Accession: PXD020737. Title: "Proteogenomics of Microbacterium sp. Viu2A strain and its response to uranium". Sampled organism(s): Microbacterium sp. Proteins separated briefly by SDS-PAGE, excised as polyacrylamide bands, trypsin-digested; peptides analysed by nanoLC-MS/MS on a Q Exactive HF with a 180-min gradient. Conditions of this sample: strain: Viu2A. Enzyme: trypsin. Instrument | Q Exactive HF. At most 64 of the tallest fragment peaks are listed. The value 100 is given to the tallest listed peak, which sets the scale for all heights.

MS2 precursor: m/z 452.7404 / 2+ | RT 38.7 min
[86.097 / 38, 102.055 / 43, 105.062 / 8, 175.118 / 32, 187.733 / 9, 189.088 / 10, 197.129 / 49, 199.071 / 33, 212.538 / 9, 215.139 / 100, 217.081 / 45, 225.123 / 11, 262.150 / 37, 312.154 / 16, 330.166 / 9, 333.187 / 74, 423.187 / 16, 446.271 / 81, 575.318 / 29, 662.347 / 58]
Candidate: ELSELASR - firm, 99%
Modifications: none; Elemental formula: C37H65N11O15; Observed mass: 903.466 Da
Fragment matches:
[86.097 / 38 = imm L/I, 102.055 / 43 = a(1), 105.062 / 8 = ?, 175.118 / 32 = y(1), 187.733 / 9 = ?, 189.088 / 10 = int. SE-CO, 197.129 / 49 = ?, 199.071 / 33 = int. SE-H2O, 212.538 / 9 = ?, 215.139 / 100 = a(2), 217.081 / 45 = int. SE, 225.123 / 11 = b(2)-H2O, 262.150 / 37 = y(2), 312.154 / 16 = b(3)-H2O, 330.166 / 9 = b(3), 333.187 / 74 = y(3), 423.187 / 16 = ?, 446.271 / 81 = y(4), 575.318 / 29 = y(5), 662.347 / 58 = y(6)]